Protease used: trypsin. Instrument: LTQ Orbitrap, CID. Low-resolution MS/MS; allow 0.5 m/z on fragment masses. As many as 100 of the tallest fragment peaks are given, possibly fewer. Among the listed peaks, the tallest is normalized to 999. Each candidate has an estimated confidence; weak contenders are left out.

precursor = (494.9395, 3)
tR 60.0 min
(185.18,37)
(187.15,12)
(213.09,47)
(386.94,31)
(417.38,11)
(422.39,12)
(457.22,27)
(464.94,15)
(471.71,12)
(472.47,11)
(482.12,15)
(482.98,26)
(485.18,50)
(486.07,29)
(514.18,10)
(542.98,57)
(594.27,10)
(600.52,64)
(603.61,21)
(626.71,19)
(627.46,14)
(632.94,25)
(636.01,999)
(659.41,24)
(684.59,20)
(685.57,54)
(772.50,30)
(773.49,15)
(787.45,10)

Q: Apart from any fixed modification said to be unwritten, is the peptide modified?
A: No, nothing to report.

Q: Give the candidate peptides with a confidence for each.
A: IVADGVNALRSPDR (99%)

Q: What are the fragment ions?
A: 185.18 [a2] | 213.09 [b2] | 542.98 [y10++] | 600.52 [y11++] | 636.01 [y12++] | 685.57 [y13++]

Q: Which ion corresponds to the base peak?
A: Identity of m/z 636.01: y12++ - the last 12 residues (ADGVNALRSPDR), charge 2+.

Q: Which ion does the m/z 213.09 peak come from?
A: The ion b2 gives the peak at m/z 213.09; it corresponds to the first 2 residues (IV), charge 1+.

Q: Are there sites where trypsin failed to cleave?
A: Yes, 1; the enzyme did not cut after R10.

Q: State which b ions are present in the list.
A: b2.